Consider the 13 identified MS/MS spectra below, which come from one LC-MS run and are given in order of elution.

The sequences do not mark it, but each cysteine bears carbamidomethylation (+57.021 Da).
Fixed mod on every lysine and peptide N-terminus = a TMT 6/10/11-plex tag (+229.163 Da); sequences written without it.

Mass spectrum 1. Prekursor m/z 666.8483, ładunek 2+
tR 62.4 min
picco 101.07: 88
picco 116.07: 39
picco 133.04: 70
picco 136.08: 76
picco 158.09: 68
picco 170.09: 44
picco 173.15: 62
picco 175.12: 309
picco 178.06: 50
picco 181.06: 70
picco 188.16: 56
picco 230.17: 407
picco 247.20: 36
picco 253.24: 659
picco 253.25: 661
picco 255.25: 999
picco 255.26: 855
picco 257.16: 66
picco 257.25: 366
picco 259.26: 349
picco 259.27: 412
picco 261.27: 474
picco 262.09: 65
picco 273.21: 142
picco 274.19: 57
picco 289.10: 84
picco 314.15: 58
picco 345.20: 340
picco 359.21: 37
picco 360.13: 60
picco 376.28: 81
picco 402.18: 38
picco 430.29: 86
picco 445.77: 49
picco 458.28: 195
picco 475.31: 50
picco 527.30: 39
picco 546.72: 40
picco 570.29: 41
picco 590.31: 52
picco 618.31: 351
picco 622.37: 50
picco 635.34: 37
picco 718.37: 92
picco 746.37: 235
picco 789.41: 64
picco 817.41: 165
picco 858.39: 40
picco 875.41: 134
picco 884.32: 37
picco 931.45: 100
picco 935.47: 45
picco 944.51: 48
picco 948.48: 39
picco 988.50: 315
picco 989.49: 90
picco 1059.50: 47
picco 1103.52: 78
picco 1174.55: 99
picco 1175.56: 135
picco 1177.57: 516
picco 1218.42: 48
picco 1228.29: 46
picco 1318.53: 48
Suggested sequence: DICQANQVR (confidence 99%)
Molecular formula: C51[13C]4H94N17[15N]O18S
Calculated monoisotopic mass: 1331.6819 Da
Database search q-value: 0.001
Species: Mytilus galloprovincialis
Fragment matches: 101.07 (immonium Q), 133.04 (immonium C(cam)), 158.09 (y1-17), 175.12 (y1), 230.17 (cleaved tag), 257.16 (y2-17), 274.19 (y2), 314.15 (int(QAN)), 345.20 (b1), 360.13 (int(CQA)), 402.18 (int(ICQ)), 430.29 (a2), 458.28 (b2), 570.29 (y5-17), 590.31 (a3), 618.31 (b3), 718.37 (a4), 746.37 (b4), 789.41 (a5), 817.41 (b5), 858.39 (y7-17), 875.41 (y7), 931.45 (b6), 988.50 (y8), 1059.50 (b7)

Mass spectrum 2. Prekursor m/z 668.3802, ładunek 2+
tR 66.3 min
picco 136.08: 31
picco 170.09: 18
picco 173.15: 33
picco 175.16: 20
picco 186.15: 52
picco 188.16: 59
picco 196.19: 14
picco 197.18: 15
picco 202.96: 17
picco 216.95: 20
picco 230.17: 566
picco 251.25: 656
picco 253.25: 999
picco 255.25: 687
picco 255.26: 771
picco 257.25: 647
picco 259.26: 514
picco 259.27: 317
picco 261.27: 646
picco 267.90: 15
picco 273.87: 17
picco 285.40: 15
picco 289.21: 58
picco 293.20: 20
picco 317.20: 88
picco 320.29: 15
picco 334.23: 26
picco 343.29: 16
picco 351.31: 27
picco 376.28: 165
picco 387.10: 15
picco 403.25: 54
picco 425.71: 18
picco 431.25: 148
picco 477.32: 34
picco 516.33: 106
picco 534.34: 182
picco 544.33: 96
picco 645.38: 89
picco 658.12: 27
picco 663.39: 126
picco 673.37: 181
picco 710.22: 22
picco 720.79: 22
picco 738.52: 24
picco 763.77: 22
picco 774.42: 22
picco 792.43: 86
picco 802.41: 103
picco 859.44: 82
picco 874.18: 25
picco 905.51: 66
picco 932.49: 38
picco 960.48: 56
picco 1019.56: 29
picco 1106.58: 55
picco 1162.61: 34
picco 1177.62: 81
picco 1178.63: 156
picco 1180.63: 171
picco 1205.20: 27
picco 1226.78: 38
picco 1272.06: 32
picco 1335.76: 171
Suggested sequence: SNLEEGTK (confidence 99%)
Molecular formula: C51[13C]8H100N12[15N]2O20
Calculated monoisotopic mass: 1334.7447 Da
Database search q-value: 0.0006
Species: Mytilus galloprovincialis
Fragment matches: 230.17 (cleaved tag), 289.21 (a1), 317.20 (b1), 376.28 (y1), 403.25 (a2), 431.25 (b2), 477.32 (y2), 516.33 (a3), 534.34 (y3), 544.33 (b3), 645.38 (y4-18), 663.39 (y4), 673.37 (b4), 774.42 (y5-18), 792.43 (y5), 802.41 (b5), 859.44 (b6), 905.51 (y6), 932.49 (a7), 960.48 (b7), 1019.56 (y7), 1335.76 (precursor)

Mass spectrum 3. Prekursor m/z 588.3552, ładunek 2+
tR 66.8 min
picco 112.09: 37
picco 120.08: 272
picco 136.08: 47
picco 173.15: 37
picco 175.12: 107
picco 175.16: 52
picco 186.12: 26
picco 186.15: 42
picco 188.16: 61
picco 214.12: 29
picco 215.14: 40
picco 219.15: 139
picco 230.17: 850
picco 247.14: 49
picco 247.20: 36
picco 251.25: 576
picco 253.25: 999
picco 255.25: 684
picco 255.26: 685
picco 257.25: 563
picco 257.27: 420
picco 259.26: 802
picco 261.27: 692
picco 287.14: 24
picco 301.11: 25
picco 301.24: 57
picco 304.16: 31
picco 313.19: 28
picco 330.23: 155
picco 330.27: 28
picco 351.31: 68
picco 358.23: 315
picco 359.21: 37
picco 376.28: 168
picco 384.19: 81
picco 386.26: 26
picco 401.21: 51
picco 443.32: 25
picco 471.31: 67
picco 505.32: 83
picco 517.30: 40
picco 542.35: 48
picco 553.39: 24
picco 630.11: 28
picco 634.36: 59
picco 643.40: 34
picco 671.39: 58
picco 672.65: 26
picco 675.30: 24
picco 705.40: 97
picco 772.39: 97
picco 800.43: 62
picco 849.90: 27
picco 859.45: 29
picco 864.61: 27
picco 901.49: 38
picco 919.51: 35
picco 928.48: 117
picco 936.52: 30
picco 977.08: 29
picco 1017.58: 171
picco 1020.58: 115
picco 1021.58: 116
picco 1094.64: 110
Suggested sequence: AGLAEEK (confidence 90%)
Molecular formula: C46[13C]8H92N10[15N]2O16
Calculated monoisotopic mass: 1174.6963 Da
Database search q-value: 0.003
Species: Mytilus galloprovincialis
Fragment matches: 230.17 (cleaved tag), 330.23 (a2), 358.23 (b2), 376.28 (y1), 443.32 (a3), 471.31 (b3), 505.32 (y2), 542.35 (b4), 634.36 (y3), 643.40 (a5), 671.39 (b5), 705.40 (y4), 800.43 (b6)

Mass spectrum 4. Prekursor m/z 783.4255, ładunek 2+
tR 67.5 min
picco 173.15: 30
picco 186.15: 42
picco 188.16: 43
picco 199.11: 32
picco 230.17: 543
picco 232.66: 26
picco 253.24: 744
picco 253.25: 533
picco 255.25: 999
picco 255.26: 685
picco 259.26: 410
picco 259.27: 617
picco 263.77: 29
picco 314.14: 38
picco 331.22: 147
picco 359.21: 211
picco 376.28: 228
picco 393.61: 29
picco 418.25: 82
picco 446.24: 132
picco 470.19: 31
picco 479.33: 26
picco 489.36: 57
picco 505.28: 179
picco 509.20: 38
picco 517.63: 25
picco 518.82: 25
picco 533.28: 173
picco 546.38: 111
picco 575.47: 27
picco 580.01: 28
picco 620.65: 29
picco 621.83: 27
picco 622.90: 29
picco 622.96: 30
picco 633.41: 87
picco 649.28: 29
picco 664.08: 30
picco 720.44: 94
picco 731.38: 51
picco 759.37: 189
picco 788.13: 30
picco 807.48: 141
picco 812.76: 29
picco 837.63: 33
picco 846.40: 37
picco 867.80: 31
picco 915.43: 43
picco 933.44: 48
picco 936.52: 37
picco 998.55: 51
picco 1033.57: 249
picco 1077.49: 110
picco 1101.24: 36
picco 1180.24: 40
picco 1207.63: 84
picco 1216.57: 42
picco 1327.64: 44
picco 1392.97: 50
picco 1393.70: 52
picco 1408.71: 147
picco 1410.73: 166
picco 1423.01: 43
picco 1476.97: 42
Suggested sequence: ESSPESSSGIK (confidence 99%)
Molecular formula: C60[13C]8H114N14[15N]2O25
Calculated monoisotopic mass: 1564.8350 Da
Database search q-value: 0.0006
Fragment matches: 230.17 (cleaved tag), 314.14 (int(SPE)), 331.22 (a1), 359.21 (b1), 376.28 (y1), 418.25 (a2), 446.24 (b2), 489.36 (y2), 505.28 (a3), 533.28 (b3), 546.38 (y3), 633.41 (y4), 720.44 (y5), 731.38 (a5), 759.37 (b5), 807.48 (y6), 846.40 (b6), 933.44 (b7), 936.52 (y7), 1033.57 (y8), 1077.49 (b9), 1207.63 (y10)

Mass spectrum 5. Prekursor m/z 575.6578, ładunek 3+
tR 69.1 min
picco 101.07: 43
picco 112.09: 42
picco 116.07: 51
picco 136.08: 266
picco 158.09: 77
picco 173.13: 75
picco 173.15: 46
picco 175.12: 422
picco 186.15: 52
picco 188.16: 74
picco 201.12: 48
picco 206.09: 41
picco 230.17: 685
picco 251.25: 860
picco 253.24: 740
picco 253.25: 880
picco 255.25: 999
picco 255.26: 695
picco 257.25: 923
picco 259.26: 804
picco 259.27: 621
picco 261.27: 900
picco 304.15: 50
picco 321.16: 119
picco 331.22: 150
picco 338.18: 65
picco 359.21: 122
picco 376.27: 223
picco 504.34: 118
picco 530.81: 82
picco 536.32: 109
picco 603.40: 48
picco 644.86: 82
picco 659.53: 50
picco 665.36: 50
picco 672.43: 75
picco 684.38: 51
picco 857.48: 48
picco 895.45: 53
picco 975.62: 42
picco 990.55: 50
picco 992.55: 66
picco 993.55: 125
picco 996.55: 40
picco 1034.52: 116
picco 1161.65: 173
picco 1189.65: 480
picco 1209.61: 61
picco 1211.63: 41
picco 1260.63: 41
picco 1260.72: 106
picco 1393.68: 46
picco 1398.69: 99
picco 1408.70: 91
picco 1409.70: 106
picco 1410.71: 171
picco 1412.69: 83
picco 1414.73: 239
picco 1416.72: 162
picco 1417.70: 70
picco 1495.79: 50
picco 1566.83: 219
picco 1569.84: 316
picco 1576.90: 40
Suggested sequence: EGGKTEEVVYR (confidence 90%)
Molecular formula: C70[13C]8H127N17[15N]2O24
Calculated monoisotopic mass: 1723.9510 Da
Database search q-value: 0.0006
Fragment matches: 112.09 (immonium R-17), 136.08 (immonium Y), 158.09 (y1-17), 175.12 (y1), 230.17 (cleaved tag), 321.16 (y2-17), 331.22 (a1), 338.18 (y2), 359.21 (b1), 530.81 (b6^2), 536.32 (y4), 644.86 (b8^2), 665.36 (y5), 895.45 (y7), 1161.65 (a7), 1189.65 (b7)

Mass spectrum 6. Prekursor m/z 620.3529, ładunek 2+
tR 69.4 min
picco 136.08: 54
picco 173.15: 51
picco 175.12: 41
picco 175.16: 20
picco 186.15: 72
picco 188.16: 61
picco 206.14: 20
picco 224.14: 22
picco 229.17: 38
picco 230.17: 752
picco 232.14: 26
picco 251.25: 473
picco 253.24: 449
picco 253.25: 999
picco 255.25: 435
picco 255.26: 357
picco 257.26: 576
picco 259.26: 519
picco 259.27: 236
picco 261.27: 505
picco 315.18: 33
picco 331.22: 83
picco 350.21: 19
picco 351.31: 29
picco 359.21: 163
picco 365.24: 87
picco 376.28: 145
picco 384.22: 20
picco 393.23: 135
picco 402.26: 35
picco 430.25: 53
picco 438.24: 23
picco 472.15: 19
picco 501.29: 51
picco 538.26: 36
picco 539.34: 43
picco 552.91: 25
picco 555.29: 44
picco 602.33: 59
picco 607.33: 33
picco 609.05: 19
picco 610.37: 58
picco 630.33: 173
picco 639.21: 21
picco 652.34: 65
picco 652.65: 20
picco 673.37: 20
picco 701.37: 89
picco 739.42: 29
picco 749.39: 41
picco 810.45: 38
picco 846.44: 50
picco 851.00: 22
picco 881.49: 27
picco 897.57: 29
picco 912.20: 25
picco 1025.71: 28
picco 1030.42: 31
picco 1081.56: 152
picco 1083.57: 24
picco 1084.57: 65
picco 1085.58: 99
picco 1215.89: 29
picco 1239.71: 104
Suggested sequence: EAAEAYK (confidence 90%)
Molecular formula: C50[13C]8H92N10[15N]2O17
Calculated monoisotopic mass: 1238.6912 Da
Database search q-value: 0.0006
Fragment matches: 136.08 (immonium Y), 230.17 (cleaved tag), 331.22 (a1), 359.21 (b1), 376.28 (y1), 402.26 (a2), 430.25 (b2), 501.29 (b3), 539.34 (y2), 602.33 (a4), 610.37 (y3), 630.33 (b4), 673.37 (a5), 701.37 (b5), 739.42 (y4), 810.45 (y5), 881.49 (y6), 1239.71 (precursor)

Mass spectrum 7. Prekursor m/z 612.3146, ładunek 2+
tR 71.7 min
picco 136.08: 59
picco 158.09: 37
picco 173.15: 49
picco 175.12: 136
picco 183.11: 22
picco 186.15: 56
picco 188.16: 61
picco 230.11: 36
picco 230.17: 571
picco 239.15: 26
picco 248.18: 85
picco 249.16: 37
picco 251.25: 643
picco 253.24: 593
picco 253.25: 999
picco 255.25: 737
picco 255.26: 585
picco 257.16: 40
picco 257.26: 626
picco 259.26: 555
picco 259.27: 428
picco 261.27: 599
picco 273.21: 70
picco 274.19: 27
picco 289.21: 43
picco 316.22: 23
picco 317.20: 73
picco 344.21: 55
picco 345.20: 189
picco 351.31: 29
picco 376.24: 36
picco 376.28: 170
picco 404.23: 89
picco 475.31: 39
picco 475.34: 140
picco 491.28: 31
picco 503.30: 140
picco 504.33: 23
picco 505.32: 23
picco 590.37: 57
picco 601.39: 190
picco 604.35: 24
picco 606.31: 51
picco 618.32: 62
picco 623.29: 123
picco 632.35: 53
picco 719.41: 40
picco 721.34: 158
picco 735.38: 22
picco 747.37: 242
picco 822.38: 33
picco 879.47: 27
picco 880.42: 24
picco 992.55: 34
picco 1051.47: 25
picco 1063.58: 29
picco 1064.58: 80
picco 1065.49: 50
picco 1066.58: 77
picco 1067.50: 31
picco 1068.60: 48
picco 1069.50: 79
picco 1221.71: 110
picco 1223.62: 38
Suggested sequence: NFDDTQVR (confidence 90%)
Molecular formula: C49[13C]4H83N14[15N]O18
Calculated monoisotopic mass: 1222.6145 Da
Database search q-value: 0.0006
Fragment matches: 158.09 (y1-17), 175.12 (y1), 230.17 (cleaved tag), 257.16 (y2-17), 274.19 (y2), 316.22 (a1), 344.21 (b1), 491.28 (b2), 503.30 (y4), 606.31 (b3), 618.32 (y5), 721.34 (b4), 822.38 (b5), 880.42 (y7), 1223.62 (precursor)
Another precursor seems to contribute: SSVEDVK (2+), giving 376.28 (y1), 404.23 (b2), 475.34 (y2), 590.37 (y3), 632.35 (b4), 719.41 (y4), 747.37 (b5)

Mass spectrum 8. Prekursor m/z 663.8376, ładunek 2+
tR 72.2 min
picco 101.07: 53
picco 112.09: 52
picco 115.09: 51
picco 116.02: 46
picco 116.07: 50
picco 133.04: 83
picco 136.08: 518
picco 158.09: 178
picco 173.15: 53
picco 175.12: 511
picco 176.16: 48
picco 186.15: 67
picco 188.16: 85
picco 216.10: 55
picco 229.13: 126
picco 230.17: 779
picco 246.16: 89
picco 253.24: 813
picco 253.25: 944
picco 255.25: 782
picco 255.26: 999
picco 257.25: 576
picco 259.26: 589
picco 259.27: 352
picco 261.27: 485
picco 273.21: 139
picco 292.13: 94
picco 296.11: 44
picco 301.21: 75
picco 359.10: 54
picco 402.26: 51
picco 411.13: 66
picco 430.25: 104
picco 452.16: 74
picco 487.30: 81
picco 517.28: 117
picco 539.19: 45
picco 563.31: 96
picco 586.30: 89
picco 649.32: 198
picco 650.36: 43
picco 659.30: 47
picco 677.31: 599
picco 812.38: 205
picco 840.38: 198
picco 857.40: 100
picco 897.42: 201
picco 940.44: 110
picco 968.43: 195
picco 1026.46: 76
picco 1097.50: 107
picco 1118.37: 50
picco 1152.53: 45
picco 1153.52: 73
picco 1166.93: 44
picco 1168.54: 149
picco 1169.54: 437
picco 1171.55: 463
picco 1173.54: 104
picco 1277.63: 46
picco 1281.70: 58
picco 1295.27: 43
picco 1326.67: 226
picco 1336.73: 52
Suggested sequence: AESCYQLAR (confidence 99%)
Molecular formula: C53[13C]4H92N15[15N]O18S
Calculated monoisotopic mass: 1325.6601 Da
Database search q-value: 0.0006
Species: Mytilus galloprovincialis
Fragment matches: 101.07 (immonium Q), 112.09 (immonium R-17), 133.04 (immonium C(cam)), 136.08 (immonium Y), 158.09 (y1-17), 175.12 (y1), 229.13 (y2-17), 230.17 (cleaved tag), 246.16 (y2), 273.21 (a1), 301.21 (b1), 402.26 (a2), 411.13 (int(SCY)), 430.25 (b2), 452.16 (int(CYQ)), 487.30 (y4), 517.28 (b3), 539.19 (int(SCYQ)), 649.32 (a4), 650.36 (y5), 659.30 (b4-18), 677.31 (b4), 812.38 (a5), 840.38 (b5), 897.42 (y7), 940.44 (a6), 968.43 (b6), 1026.46 (y8), 1326.67 (precursor)

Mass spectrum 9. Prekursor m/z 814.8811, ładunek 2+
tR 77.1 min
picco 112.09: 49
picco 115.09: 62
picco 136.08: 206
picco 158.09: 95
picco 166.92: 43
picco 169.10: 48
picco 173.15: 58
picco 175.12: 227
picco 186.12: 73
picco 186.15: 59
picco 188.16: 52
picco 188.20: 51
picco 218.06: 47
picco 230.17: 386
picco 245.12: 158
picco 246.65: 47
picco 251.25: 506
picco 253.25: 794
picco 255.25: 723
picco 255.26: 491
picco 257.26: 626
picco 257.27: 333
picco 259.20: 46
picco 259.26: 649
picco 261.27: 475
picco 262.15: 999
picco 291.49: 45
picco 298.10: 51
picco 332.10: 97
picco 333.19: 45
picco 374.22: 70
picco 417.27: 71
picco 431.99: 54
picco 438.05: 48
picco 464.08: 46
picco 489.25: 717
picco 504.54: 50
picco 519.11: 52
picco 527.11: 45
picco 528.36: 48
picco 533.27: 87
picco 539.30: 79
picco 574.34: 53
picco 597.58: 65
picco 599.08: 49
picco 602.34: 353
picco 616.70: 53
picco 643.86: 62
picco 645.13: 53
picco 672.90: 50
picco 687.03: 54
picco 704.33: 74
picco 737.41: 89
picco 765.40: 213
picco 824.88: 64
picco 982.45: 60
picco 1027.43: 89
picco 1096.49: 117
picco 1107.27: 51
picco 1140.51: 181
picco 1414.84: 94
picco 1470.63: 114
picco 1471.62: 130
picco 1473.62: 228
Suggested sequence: GSDIYCGNVGDSR (confidence 99%)
Molecular formula: C63[13C]4H106N19[15N]O25S
Calculated monoisotopic mass: 1627.7463 Da
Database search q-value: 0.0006
Species: Mytilus galloprovincialis
Fragment matches: 112.09 (immonium R-17), 136.08 (immonium Y), 158.09 (y1-17), 175.12 (y1), 230.17 (cleaved tag), 245.12 (y2-17), 259.20 (a1), 262.15 (y2), 332.10 (int(CGN)), 374.22 (b2), 489.25 (b3), 533.27 (y5), 574.34 (a4), 602.34 (b4), 704.33 (y7), 737.41 (a5), 765.40 (b5), 982.45 (b7), 1027.43 (y9), 1096.49 (b8), 1140.51 (y10)

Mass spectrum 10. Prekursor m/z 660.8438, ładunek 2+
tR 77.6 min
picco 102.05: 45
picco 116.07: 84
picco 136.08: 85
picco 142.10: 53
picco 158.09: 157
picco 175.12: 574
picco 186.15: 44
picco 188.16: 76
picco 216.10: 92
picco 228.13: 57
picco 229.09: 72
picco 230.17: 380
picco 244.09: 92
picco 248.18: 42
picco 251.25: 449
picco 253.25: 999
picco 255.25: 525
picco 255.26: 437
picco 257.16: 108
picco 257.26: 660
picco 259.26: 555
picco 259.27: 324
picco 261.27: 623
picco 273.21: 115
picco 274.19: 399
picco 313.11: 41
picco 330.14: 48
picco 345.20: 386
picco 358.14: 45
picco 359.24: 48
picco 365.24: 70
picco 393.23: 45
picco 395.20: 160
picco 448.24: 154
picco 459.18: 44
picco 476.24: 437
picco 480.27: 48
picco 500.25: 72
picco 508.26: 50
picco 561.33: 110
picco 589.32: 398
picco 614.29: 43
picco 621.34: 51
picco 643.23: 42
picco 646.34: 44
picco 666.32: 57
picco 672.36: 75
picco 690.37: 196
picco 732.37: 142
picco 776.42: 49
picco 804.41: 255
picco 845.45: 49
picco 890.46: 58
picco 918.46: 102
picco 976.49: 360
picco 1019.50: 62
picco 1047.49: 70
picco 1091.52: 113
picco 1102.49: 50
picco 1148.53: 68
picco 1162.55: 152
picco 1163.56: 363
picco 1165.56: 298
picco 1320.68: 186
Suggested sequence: DMITNNEVR (confidence 99%)
Molecular formula: C51[13C]4H94N15[15N]O19S
Calculated monoisotopic mass: 1319.6706 Da
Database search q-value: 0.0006
Species: Mytilus galloprovincialis
Fragment matches: 102.05 (immonium E), 158.09 (y1-17), 175.12 (y1), 230.17 (cleaved tag), 257.16 (y2-17), 274.19 (y2), 330.14 (int(TNN)), 345.20 (b1), 358.14 (int(NNE)), 448.24 (a2), 459.18 (int(TNNE)), 476.24 (b2), 500.25 (y4-17), 561.33 (a3), 589.32 (b3), 614.29 (y5-17), 672.36 (b4-18), 690.37 (b4), 732.37 (y6), 776.42 (a5), 804.41 (b5), 845.45 (y7), 890.46 (a6), 918.46 (b6), 976.49 (y8), 1019.50 (a7), 1047.49 (b7), 1320.68 (precursor)

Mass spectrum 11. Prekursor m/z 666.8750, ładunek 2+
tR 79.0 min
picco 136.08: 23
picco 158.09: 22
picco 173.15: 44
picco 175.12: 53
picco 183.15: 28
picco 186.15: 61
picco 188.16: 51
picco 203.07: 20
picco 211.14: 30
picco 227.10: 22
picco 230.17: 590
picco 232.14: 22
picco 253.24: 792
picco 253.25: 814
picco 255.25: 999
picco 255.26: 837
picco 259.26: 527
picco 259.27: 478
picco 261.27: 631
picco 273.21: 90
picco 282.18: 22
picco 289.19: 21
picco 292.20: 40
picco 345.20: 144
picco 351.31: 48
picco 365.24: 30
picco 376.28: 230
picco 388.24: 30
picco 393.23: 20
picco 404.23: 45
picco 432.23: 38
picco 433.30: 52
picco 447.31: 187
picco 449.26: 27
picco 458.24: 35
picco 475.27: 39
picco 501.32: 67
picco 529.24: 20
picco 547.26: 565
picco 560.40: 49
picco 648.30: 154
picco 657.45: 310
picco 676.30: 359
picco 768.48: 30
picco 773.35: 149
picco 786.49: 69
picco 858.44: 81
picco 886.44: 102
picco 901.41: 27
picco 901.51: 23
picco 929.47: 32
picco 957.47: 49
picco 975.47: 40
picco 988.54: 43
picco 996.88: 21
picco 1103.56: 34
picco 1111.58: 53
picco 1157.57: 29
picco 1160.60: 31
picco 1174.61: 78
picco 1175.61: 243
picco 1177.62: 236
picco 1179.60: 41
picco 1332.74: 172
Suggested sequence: DSDEPLAK (confidence 99%)
Molecular formula: C52[13C]8H99N11[15N]2O20
Calculated monoisotopic mass: 1331.7338 Da
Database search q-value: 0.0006
Fragment matches: 230.17 (cleaved tag), 282.18 (int(PLA)), 345.20 (b1), 376.28 (y1), 404.23 (a2), 432.23 (b2), 447.31 (y2), 529.24 (b3-18), 547.26 (b3), 560.40 (y3), 648.30 (a4), 657.45 (y4), 676.30 (b4), 768.48 (y5-18), 773.35 (b5), 786.49 (y5), 858.44 (a6), 886.44 (b6), 957.47 (b7), 1332.74 (precursor)

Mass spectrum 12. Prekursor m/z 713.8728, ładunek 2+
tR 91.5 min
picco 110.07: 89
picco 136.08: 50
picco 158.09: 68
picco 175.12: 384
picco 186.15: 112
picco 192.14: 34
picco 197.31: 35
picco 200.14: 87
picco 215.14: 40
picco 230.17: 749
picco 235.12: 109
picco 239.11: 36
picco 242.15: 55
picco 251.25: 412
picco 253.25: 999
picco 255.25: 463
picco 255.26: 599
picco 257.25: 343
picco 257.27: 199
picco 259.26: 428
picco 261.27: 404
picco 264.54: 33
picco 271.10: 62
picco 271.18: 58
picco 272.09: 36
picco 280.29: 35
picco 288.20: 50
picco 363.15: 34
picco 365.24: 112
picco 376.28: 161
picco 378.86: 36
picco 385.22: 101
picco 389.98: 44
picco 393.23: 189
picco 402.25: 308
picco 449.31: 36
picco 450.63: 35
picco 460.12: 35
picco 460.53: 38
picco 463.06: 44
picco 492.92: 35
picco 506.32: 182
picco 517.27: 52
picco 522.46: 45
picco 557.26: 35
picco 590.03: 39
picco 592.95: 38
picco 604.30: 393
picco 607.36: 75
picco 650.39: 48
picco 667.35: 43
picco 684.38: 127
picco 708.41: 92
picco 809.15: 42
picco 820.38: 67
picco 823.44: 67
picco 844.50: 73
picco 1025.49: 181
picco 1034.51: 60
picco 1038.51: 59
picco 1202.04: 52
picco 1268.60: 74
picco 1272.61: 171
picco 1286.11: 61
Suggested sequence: YLTTDSDNLR (confidence 99%)
Molecular formula: C58[13C]4H100N15[15N]O22
Calculated monoisotopic mass: 1425.7303 Da
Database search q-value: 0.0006
Species: Mytilus galloprovincialis
Fragment matches: 136.08 (immonium Y), 158.09 (y1-17), 175.12 (y1), 230.17 (cleaved tag), 271.18 (y2-17), 288.20 (y2), 365.24 (a1), 385.22 (y3-17), 393.23 (b1), 402.25 (y3), 506.32 (b2), 517.27 (y4), 604.30 (y5), 607.36 (b3), 708.41 (b4), 820.38 (y7), 823.44 (b5), 1025.49 (b7), 1034.51 (y9)

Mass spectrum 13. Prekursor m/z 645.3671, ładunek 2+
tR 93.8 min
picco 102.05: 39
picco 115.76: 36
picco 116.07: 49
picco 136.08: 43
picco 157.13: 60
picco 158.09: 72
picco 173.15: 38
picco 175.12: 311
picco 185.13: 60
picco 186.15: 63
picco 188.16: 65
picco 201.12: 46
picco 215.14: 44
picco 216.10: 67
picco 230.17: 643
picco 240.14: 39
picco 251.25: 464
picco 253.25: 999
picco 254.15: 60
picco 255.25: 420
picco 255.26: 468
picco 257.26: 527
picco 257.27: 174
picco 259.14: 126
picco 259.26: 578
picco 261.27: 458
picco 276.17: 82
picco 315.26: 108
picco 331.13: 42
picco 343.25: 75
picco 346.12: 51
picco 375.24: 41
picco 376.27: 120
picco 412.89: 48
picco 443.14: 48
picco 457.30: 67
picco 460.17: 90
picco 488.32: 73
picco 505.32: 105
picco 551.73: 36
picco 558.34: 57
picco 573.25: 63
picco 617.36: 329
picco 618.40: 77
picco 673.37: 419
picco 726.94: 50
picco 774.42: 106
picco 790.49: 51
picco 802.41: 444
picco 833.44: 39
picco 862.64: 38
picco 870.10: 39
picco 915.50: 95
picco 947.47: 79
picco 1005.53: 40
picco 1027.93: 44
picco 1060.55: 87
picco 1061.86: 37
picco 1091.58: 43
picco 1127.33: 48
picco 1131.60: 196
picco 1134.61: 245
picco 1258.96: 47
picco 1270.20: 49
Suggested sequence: LNTDEIVTR (confidence 99%)
Molecular formula: C52[13C]4H97N14[15N]O19
Calculated monoisotopic mass: 1288.7190 Da
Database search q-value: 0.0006
Species: Mytilus galloprovincialis
Fragment matches: 102.05 (immonium E), 158.09 (y1-17), 175.12 (y1), 230.17 (cleaved tag), 259.14 (y2-17), 276.17 (y2), 315.26 (a1), 331.13 (int(NTD)), 343.25 (b1), 346.12 (int(TDE)), 375.24 (y3), 457.30 (b2), 460.17 (int(NTDE)), 488.32 (y4), 558.34 (b3), 617.36 (y5), 673.37 (b4), 774.42 (a5), 802.41 (b5), 833.44 (y7), 915.50 (b6), 947.47 (y8)

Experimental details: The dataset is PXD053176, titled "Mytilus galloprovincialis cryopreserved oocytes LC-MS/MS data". Source organism: Mytilus galloprovincialis. Recorded for this sample: material: oocytes; multiplexed conditions: seawater control, DMSO 1.5 M, ethylene glycol 1.5 M, each cryoprotectant with flash freezing or monitored slow freezing; fraction: 2. The protein sample was treated with trypsin for digestion. MS/MS acquired on LTQ Orbitrap Elite.